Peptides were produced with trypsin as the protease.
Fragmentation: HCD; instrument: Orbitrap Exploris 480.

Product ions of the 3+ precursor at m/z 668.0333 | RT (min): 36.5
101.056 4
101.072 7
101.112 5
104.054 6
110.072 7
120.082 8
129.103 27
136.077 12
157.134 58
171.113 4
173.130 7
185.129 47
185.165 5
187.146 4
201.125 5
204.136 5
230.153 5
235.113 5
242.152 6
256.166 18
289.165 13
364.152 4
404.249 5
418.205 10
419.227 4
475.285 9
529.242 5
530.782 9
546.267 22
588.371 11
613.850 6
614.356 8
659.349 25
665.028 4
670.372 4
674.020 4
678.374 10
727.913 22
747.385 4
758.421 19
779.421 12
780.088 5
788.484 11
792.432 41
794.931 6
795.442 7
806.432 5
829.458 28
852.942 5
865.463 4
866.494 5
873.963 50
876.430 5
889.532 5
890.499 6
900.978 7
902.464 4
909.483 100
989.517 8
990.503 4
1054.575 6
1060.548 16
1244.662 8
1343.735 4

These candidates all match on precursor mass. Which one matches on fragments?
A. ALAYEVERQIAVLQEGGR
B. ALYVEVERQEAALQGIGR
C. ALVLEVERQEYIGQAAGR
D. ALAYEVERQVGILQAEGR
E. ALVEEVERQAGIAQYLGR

ALAYEVERQIAVLQEGGR, candidate A. Matched b and y ions: 19 for A, 2 for B, 2 for C, 11 for D and 2 for E.

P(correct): 99%
Annotated peaks: 909.483 (y(16)^2+) | 157.134 (a(2)) | 873.963 (y(15)^2+) | 185.129 (b(2)) | 792.432 (y(14)^2+) | 829.458 (y(8)) | 659.349 (y(6)) | 727.913 (y(13)^2+) | 546.267 (y(5)) | 758.421 (y(7)) | 256.166 (b(3)) | 1060.548 (b(9)) | 289.165 (y(3)) | 136.077 (immonium Y) | 418.205 (y(4)) | 678.374 (y(12)^2+) | 530.782 (b(9)^2+) | 1244.662 (b(11)) | 614.356 (y(11)^2+ 13C) | 101.072 (immonium Q) | 900.978 (y(16)-NH3^2+) | 613.850 (y(11)^2+) | 242.152 (int. QI) | 529.242 (y(5)-NH3) | 171.113 (int. AV) | 364.152 (int. AYE) | 419.227 (b(4)) | 1343.735 (b(12)) | 865.463 (y(15)-NH3^2+)